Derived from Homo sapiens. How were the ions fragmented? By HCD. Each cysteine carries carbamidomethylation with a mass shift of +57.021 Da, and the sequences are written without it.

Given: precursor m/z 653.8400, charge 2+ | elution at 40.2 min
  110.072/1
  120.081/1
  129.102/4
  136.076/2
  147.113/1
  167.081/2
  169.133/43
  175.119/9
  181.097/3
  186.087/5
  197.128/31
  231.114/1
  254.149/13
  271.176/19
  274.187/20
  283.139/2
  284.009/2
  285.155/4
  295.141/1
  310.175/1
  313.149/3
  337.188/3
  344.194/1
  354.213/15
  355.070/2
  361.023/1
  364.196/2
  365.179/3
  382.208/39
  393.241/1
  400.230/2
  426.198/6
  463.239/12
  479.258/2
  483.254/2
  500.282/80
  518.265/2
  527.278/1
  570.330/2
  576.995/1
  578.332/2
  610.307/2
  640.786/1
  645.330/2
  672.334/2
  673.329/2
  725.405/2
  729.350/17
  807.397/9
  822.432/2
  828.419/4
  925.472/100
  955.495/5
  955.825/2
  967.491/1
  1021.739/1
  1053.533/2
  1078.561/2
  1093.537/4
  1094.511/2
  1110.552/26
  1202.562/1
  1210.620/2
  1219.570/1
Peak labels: 175.119 -> y1 +R, 274.187 -> y2 +V, 500.282 -> y4 +PE, 672.334 -> y6 +GD, 729.350 -> y7 +G, 365.179 -> y7^2, 828.419 -> y8 +V, 925.472 -> y9 +P, 463.239 -> y9^2, 1053.533 -> y10 +Q, 1110.552 -> y11 +G, 197.128 -> b2 +PV, 254.149 -> b3 +G, 382.208 -> b4 +Q, 479.258 -> b5 +P, 578.332 -> b6 +V, 807.397 -> b9 +GGD, 483.254 -> y4-NH3, 518.265 -> y10-H2O^2, 364.196 -> b4-H2O, 169.133 -> a2, 354.213 -> a4, 645.330 -> parent-NH3^2, 186.087 -> int(GQ), 283.139 -> int(GQP), 285.155 -> int(VGQ), 426.198 -> int(PVGGD)
Possible sequences:
- PVGQPVGGDPEVR | confident, 99%
Elemental formula: C56H91N17O19; Error: -1.7 ppm; Share of listed intensity explained: 84%; Backbone bonds with an ion: 9 of 12; From protein: SHC-transforming protein 1 (SHC1, P29353); Protein's organism: Homo sapiens; Measured neutral mass: 1305.665 Da; Residues whose order the peaks leave open: P1-V2, G8-D9, P10-E11